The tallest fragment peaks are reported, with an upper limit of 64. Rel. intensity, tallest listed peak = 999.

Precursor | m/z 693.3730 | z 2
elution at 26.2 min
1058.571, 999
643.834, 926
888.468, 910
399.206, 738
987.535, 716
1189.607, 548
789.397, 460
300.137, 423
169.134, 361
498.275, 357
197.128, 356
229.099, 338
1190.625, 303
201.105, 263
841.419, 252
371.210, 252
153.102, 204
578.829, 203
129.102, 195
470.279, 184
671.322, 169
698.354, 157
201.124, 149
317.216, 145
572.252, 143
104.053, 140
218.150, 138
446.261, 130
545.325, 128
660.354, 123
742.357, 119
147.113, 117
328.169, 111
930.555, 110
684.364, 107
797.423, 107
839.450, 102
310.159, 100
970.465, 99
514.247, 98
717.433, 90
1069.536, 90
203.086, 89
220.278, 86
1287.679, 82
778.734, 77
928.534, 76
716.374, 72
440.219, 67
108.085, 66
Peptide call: VPMAVVEDVEVAK
Chance of being right: 0.99
Modifications: none
Calculated monoisotopic mass: 1384.7272 Da
Precursor error: +3.1 ppm
Backbone bonds with an ion: 12 of 12
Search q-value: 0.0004
From protein: Acetyl-CoA synthase subunit gamma (CPZ25_018695, A0A4V1GMH0)
Protein positions: 155-167
Taxon: Eubacterium maltosivorans
Neutral mass: 1384.731 Da
What each peak is:
y10	1058.57
y12++	643.83
y8	888.47
b4	399.21
y9	987.54
y11	1189.61
y7	789.40
internal PMA	300.14
a2	169.13
b5	498.28
b2	197.13
internal PM	229.10
internal PM-CO	201.11
b8	841.42
a4	371.21
y1-H2O	129.10
a5	470.28
y2-NH3	201.12
y3	317.22
imm(M)	104.05
y2	218.15
y4	446.26
y5	545.33
y6	660.35
y1	147.11
b3	328.17
precursor-H2O++	684.36
b3-H2O	310.16
internal MA	203.09

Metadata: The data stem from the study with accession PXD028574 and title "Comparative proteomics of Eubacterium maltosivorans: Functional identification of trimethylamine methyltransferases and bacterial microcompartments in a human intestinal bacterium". The sample under study is from Eubacterium maltosivorans. Experimental condition: material: cells; medium: basal medium with 2.5 g/L peptone and 2.5 g/L yeast extract; treatment: betaine; dose: 20 mM; time: late exponential phase. Cleavage enzyme: trypsin. Instrument used: Orbitrap Exploris 480. Fragmentation used: HCD.